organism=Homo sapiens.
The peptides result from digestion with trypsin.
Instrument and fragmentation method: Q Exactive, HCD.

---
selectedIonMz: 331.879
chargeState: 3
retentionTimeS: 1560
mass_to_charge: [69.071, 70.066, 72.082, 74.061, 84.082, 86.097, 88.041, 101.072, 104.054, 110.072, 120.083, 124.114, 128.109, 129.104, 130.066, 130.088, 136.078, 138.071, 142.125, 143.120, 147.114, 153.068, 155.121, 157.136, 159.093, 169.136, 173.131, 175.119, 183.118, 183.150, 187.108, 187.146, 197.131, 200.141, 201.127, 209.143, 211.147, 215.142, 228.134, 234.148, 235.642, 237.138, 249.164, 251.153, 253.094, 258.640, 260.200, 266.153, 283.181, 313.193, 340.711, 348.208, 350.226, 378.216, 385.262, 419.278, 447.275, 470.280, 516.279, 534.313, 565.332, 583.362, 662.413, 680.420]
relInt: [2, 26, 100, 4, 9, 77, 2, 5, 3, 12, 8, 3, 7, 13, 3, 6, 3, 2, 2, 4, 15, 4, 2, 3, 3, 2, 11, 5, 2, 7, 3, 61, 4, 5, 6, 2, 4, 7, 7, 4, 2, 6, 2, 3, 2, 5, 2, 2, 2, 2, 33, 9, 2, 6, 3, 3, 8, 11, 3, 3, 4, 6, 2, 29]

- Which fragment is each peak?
  147.11 -> y1 +K, 74.06 -> y1++, 234.15 -> y2 +S, 470.28 -> y4 +HV, 235.64 -> y4++, 583.36 -> y5 +L, 680.42 -> y6 +P, 340.71 -> y6++, 201.13 -> b2 +VT, 129.10 -> y1-H2O, 130.09 -> y1-NH3, 283.18 -> y5-H2O++, 662.41 -> y6-H2O, 183.12 -> b2-H2O, 173.13 -> a2, 183.15 -> int(IP-CO), 187.15 -> int(TI-CO), 197.13 -> int(TI-H2O), 209.14 -> int(HV-CO), 211.15 -> int(IP), 215.14 -> int(TI), 237.14 -> int(HV), 251.15 -> int(LH), 348.21 -> int(PLH), 350.23 -> int(LHV), 447.28 -> int(PLHV), 534.31 -> int(PLHVS), 70.07 -> imm P, 72.08 -> imm V, 84.08 -> imm K-NH3, 86.10 -> imm L/I, 110.07 -> imm H

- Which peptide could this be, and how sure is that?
  VTIPLHVSK 0.99